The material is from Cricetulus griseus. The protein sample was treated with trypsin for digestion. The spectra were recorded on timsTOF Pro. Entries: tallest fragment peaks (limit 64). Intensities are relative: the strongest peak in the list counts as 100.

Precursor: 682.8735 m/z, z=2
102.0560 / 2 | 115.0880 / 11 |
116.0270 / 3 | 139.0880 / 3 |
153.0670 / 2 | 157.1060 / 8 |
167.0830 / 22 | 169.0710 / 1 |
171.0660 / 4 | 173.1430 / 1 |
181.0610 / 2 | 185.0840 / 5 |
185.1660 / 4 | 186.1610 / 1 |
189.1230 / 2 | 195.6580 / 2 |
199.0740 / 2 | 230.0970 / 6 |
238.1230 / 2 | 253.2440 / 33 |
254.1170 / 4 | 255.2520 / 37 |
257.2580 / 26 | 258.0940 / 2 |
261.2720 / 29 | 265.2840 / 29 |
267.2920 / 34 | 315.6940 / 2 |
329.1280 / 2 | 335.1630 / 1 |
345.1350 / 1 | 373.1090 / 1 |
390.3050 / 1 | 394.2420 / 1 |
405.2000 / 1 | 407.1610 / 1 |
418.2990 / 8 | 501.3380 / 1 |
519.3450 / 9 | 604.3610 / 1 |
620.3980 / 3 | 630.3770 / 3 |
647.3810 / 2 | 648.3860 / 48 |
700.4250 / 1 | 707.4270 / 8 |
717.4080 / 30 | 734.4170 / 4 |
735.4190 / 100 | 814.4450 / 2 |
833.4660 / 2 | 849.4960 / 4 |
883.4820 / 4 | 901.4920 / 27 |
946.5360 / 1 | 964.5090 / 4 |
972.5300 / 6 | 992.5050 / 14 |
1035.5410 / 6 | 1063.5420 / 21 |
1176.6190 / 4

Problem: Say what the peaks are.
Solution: y2+ +VA (189.1230) | b1+ +(+304.21)-L (418.2990) | b2+ +T (519.3450) | b3+ +E (648.3860) | b4+ +S (735.4190) | b6+ +PC(+57.02) (992.5050) | b7+ +A (1063.5420) | b8+ +L (1176.6190) | b2-H2O+ (501.3380) | b3-H2O+ (630.3770) | b4-H2O+ (717.4080) | a1+ (390.3050) | a3+ (620.3980) | a4+ (707.4270) | a6+ (964.5090) | a7+ (1035.5410) | internal PC(+57.02)A (329.1280) | E immonium (102.0560)

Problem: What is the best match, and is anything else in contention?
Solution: (+304.21)-LTESPC(+57.02)ALVA - 0.99

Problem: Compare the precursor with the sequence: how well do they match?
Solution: Using the theoretical m/z of 682.8744, one obtains an error of -1.3 ppm.

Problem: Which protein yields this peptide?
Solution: Endoplasmin (Hsp90b1, G3HQM6), residues 640 to 649.

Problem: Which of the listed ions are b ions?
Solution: b1, b2, b3, b4, b6, b7 and b8.

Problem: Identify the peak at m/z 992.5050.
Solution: The ion b6+ gives the peak at m/z 992.5050; it corresponds to the first 6 residues (LTESPC), charge 1+.